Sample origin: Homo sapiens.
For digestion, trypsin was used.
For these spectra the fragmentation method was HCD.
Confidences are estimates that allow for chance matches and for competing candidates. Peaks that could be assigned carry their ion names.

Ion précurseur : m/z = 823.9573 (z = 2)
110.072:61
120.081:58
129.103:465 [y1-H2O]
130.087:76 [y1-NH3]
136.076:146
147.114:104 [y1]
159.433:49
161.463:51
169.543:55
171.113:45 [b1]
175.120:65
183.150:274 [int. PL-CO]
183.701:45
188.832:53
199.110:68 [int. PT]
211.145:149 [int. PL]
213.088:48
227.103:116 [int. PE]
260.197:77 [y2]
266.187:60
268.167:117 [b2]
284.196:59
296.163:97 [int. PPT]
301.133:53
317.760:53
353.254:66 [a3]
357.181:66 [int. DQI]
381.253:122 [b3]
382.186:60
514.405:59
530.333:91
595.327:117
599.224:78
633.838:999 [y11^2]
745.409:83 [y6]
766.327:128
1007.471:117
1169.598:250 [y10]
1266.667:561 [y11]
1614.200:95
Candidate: (ac)-KPLPPTPEEDQILK (probable, 90%); K(ac)PLPPTPEEDQILK (unlikely, 10%)
Monoisotopic mass: 1645.8927 Da
Mass error: +4.5 ppm
Bonds covered: 7 of 13
Protein's organism: Homo sapiens